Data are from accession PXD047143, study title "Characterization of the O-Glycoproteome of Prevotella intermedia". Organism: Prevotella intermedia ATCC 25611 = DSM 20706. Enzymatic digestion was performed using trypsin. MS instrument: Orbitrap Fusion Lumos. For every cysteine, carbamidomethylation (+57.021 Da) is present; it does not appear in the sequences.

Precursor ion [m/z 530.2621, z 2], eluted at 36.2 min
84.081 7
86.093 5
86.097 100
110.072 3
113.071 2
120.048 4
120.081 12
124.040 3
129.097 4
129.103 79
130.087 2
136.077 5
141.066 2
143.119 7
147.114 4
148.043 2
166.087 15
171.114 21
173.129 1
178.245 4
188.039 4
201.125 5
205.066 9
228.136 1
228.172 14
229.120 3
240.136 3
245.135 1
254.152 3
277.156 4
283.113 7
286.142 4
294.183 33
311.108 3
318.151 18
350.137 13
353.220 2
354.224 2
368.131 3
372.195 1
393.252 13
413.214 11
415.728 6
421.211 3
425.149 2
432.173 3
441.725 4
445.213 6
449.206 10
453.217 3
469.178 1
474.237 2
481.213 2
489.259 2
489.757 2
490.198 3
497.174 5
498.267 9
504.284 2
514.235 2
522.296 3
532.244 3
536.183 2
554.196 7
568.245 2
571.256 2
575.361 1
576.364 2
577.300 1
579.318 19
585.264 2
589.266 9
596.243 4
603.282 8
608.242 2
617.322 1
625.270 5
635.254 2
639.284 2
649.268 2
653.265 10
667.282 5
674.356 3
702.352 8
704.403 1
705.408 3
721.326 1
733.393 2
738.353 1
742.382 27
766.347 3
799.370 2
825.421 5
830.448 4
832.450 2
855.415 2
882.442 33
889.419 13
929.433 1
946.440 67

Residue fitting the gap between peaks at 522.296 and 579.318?
Here the gap is 57.022, a match for glycine (G) with its residue mass of 57.021.

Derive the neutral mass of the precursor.
1058.510 Da. Working: subtract the proton mass 1.00728 from the m/z, then multiply by 2.

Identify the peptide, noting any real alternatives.
IGM[Oxidation]YGEVKF
Match confidence: very high

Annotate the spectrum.
86.097 (imm(L/I)) | 946.440 (y8) | 294.183 (y2) | 882.442 (y8-CH4SO) | 742.382 (y6) | 171.114 (b2) | 579.318 (y5) | 318.151 (b3) | 166.087 (y1) | 228.172 (int(VK)) | 393.252 (y3) | 889.419 (y7) | 350.137 (int(YGE)) | 120.081 (imm(F)) | 413.214 (y7-CH4SO++) | 449.206 (int(YGEV)) | 498.267 (prec-CH4SO++) | 205.066 (int(GM[Oxidation])) | 702.352 (b7-CH4SO) | 603.282 (b6-CH4SO) | 84.081 (imm(K-NH3)) | 143.119 (a2) | 283.113 (int(M[Oxidation]Y-CO)) | 445.213 (y7++) | 136.077 (imm(Y)) | 667.282 (b6) | 201.125 (int(EV-CO)) | 497.174 (int(M[Oxidation]YGE)) | 825.421 (y7-CH4SO) | 830.448 (b8-CH4SO) | 286.142 (int(GEV)) | 277.156 (y2-NH3) | 254.152 (b3-CH4SO) | 368.131 (int(GM[Oxidation]Y)) | 311.108 (int(M[Oxidation]Y)) | 229.120 (int(EV)) | 522.296 (y4) | 766.347 (b7) | 453.217 (a4) | 425.149 (int(GM[Oxidation]YG)) | 474.237 (b5-CH4SO) | 481.213 (b4) | 639.284 (a6) | 649.268 (b6-H2O) | 504.284 (y4-H2O) | 738.353 (a7)

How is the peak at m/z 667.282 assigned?
mz=667.282; ion=b6; description=the first 6 residues (IGMYGE), charge 1+